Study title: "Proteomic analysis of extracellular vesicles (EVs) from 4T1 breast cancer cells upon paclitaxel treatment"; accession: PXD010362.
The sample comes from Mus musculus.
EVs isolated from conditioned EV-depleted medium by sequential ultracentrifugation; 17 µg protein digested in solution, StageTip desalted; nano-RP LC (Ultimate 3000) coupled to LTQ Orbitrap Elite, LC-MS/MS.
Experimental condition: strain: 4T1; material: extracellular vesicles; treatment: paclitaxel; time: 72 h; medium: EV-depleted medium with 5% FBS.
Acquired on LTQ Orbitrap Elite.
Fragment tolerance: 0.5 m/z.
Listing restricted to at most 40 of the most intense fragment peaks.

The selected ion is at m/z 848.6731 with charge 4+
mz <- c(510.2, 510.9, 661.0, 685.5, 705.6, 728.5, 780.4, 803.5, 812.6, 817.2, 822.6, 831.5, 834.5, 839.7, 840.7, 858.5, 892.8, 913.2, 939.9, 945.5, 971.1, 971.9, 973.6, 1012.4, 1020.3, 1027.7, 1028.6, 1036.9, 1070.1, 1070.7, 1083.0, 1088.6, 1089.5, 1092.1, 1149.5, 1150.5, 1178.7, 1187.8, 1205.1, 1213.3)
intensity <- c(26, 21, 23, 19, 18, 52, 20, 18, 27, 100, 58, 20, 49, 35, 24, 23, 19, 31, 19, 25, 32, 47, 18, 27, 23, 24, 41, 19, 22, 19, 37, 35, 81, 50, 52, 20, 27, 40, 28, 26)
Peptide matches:
* KTETVC(+57.02)TFQDGALVQHQQWDGKESTITRK, confident, 99%
Error: +0.2 ppm
Backbone bonds with an ion: 10 of 28
Observed mass: 3390.663 Da
Identified fragments:
y9++	510.2
y11++ or b12-H2O++	661.0
y17+++ or b18-H2O+++	685.5
y6	705.6
y7	834.5
b15++	839.7
y22+++	858.5
y8-NH3 or y24+++	945.5
y16++	971.1
y17++ or b18-H2O++	1027.7
b18++	1036.9
y28+++	1088.6
y20++	1149.5
y21++	1213.3